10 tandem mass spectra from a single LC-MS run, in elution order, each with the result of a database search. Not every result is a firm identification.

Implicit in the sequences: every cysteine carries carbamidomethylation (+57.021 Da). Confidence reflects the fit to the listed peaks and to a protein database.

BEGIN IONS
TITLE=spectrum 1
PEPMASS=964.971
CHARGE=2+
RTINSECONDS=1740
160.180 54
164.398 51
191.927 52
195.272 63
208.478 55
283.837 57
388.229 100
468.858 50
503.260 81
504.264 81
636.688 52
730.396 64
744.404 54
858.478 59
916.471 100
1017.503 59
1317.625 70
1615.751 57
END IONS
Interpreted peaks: 388.229 y3 | 503.260 y4 | 730.396 y6 | 916.471 y7 | 1017.503 y8
Sequence: LAANQDNANTWVQN[+0.9840]NVR (0.75)

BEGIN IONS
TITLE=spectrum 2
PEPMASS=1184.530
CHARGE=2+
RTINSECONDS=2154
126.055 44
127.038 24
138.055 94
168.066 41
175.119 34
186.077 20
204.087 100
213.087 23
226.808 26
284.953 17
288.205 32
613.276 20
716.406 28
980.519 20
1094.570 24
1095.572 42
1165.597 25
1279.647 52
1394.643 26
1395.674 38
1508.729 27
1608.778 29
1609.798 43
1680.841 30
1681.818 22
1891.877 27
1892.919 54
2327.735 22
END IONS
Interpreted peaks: no assignments
Sequence: none found

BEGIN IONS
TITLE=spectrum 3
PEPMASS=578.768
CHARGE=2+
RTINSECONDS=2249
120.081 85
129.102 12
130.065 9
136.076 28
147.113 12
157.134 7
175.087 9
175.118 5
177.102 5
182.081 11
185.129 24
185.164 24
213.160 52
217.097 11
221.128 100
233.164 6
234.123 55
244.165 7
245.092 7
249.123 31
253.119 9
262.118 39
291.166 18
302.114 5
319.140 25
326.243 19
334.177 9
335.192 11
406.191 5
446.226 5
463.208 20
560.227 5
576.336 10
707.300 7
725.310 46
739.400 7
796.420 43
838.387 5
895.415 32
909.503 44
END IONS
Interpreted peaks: 120.081 Imm-F | 129.102 y1-18 | 147.113 y1 | 234.123 a2 | 245.092 b2-17 | 262.118 b2 | 291.166 y3 | 302.114 b3-17 | 319.140 b3 | 406.191 y4 | 560.227 y6-18 | 707.300 y7-18 | 725.310 y7 | 838.387 y8 | 895.415 y9
Sequence: NFGIFN[+0.9840]GDGSK (0.95)

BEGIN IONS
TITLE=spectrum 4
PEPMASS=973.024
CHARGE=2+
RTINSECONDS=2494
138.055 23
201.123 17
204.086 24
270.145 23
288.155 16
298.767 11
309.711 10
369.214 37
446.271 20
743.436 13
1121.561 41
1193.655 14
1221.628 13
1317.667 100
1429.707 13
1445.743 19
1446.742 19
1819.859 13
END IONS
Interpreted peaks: 201.123 b2 | 270.145 b3-18 | 288.155 b3 | 369.214 b4-18 | 446.271 y4 | 1121.561 y10 | 1317.667 y12 | 1445.743 y13 | 1446.742 y13+i
Sequence: SLSVIQPVPYQTAN[+0.9840]GTIR (0.90)

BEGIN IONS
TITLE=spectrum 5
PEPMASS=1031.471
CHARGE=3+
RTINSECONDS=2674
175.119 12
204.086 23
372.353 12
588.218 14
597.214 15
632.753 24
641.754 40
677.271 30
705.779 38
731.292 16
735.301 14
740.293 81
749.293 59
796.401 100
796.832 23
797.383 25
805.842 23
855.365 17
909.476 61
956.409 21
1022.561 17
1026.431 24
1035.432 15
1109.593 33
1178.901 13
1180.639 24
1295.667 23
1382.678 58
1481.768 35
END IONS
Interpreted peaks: 175.119 y1 | 632.753 b13-18^2 | 641.754 b13^2 | 677.271 b14^2 | 705.779 b15^2 | 740.293 b16-18^2 | 749.293 b16^2 | 796.401 y8 | 796.832 b17-18^2 | 805.842 b17^2 | 855.365 b18^2 | 909.476 y9 | 956.409 b20^2 | 1022.561 y10 | 1026.431 b22-18^2 | 1035.432 b22^2 | 1109.593 y11 | 1180.639 y12 | 1295.667 y13 | 1382.678 y14 | 1481.768 y15
Sequence: DDDGHGTHTSSTAAGSIVSDASLLGYATGTAR at M+1 (0.90)

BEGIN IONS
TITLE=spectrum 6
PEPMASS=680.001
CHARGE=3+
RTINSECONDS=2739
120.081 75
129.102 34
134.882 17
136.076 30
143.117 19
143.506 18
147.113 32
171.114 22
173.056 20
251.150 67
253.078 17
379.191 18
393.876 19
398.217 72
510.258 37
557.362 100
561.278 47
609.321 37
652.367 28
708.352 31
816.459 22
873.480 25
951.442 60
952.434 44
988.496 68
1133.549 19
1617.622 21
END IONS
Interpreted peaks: 120.081 Imm-F | 129.102 y1-18 | 136.076 Imm-Y | 147.113 y1 | 173.056 internal N[+0.9840]G | 251.150 b2 | 398.217 b3 | 557.362 y5 | 561.278 b4 | 708.352 b5 | 816.459 y8 | 873.480 y9 | 951.442 b7 | 988.496 y10
Sequence: LHFYFQDVN[+0.9840]GGSDPTVLK (0.90)

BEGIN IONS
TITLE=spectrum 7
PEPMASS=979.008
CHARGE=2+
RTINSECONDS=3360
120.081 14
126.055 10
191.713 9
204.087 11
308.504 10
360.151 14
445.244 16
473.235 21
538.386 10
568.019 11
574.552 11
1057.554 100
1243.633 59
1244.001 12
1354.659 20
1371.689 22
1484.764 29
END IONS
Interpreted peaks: 360.151 b4 | 473.235 b5 | 1057.554 y9 | 1243.633 y10 | 1354.659 y11-17 | 1371.689 y11 | 1484.764 y12
Sequence: TGSNILQWPVSEVEELR (0.90)

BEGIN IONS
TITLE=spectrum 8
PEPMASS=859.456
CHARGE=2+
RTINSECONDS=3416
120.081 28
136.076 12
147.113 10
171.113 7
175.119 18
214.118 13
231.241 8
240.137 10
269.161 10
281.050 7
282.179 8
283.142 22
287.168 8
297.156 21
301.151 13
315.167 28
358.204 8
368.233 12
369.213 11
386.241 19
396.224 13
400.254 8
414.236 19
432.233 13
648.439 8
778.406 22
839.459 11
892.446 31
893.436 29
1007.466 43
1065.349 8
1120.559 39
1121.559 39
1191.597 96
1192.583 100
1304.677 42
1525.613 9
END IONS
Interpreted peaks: 120.081 Imm-F | 175.119 y1 | 214.118 b3 | 283.142 b4-18 | 301.151 b4 | 315.167 internal GGSL | 386.241 a5 | 396.224 b5-18 | 414.236 b5 | 432.233 y3 | 778.406 y6 | 892.446 y7 | 1007.466 y8 | 1120.559 y9 | 1121.559 y9+i | 1191.597 y10 | 1304.677 y11
Sequence: VGGSLIALDNAFQWAR (0.99)

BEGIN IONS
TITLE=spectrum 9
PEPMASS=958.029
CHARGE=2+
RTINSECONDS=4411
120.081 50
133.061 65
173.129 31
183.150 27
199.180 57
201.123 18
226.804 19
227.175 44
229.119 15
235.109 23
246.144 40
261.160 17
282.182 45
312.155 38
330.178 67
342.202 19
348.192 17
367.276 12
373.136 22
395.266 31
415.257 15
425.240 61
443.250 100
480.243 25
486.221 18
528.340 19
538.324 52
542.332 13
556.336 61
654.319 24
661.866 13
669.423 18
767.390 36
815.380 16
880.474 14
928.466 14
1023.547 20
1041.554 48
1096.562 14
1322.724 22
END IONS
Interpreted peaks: 120.081 Imm-F | 133.061 y1 | 173.129 internal SL-28 | 199.180 a2 | 201.123 internal SL | 227.175 b2 | 229.119 y2-17 | 235.109 internal FS | 246.144 y2 | 261.160 internal IF | 282.182 internal PLA | 330.178 internal IFS-18 | 342.202 b3 | 348.192 internal IFS | 373.136 internal DEQ | 395.266 internal PLAI | 415.257 a4 | 425.240 b4-18 | 443.250 b4 | 480.243 y4 | 486.221 internal IDEQ | 528.340 a5 | 538.324 b5-18 | 542.332 internal PLAIF | 556.336 b5 | 669.423 b6 | 1023.547 b9-18 | 1041.554 b9 | 1322.724 b12
Sequence: IIDTIIDEQPLAIFSLN (0.99)

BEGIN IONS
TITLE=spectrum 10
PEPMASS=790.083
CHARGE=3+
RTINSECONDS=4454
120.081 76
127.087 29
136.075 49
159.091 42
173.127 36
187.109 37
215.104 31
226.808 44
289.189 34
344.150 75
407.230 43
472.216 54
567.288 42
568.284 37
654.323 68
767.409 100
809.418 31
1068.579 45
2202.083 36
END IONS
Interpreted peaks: 120.081 Imm-F | 289.189 y3 | 344.150 b4 | 472.216 b5 | 567.288 y5 | 654.323 y6 | 767.409 y7 | 1068.579 y10
Sequence: AANSQIPSPFSSLSTLISMFAAK (0.90)

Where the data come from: Sample: Olea europaea subsp. europaea. Digestion protease: trypsin. Instrument: Orbitrap Exploris 240.